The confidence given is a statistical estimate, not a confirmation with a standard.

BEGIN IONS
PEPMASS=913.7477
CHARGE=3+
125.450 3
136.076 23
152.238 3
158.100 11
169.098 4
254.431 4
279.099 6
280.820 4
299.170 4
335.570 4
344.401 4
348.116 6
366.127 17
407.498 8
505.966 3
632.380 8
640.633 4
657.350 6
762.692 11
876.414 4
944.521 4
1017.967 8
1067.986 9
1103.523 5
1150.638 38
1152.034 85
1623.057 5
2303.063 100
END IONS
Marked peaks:
- y19++, 1067.99
- y20++, 1103.52
- y21, 2303.06
- y21++, 1152.03
- b2, 279.10
- b3, 366.13
- b3-H2O, 348.12
- int(AP), 169.10
- imm. Y, 136.08
Ranked matches:
* YDSAPATDGSGTALGWTVAWKNNYR with a potassium ion in place of a proton (+37.956 Da) (unlocalised), tentative
Measured neutral mass: 2738.221 Da

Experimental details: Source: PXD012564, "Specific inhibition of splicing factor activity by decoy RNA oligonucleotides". Organism of origin: Homo sapiens. Sample details: strain: HEK293; material: nuclear extract; extract: biotinylated RNA oligonucleotide pull-down. enzyme=trypsin. What were the spectra measured on? Q Exactive. Where isotope peaks gave a fragment's charge, it was converted to its singly charged m/z.